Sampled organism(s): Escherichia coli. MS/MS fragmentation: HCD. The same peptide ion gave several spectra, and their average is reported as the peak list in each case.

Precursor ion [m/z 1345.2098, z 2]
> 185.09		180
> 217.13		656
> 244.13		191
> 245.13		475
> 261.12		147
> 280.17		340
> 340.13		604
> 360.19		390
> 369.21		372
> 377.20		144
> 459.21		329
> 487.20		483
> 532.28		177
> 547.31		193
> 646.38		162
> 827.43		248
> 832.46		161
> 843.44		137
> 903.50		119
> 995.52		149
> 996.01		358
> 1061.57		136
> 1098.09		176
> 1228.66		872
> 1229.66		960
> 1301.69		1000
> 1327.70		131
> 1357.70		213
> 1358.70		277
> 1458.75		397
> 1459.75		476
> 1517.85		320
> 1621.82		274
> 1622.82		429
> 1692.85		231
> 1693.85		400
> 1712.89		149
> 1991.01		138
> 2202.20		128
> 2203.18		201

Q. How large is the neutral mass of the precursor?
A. 2688.405 Da, which is the difference m/z − 1.00728 multiplied by 2.

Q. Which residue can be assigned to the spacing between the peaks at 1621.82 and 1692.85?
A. gap=71.03; residue=alanine (A); residue mass=71.04

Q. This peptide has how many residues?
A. The peptide has 24 residues.

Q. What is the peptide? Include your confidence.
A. FDPKVIPSIAYTEPEVAWVGLTEK (prob. 99%)

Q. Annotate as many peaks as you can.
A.
1229.66: y11 isotope
1228.66: y11
1459.75: y13 isotope
1622.82: y14 isotope
1693.85: y15 isotope
1458.75: y13
369.21: int. PSIA
1358.70: y12 isotope
1621.82: y14
1692.85: y15
1357.70: y12
2203.18: y20 isotope
547.31: y5
532.28: int. PSIAY
646.38: y6
832.46: y7
995.52: y18++
377.20: y3
2202.20: y20
903.50: y8

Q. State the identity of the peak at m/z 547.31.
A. Identity of m/z 547.31: y5 - the last 5 residues (GLTEK), charge 1+.

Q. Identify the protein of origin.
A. Dihydrolipoyl dehydrogenase (lpdA, P0A9P0), residues 342 to 365.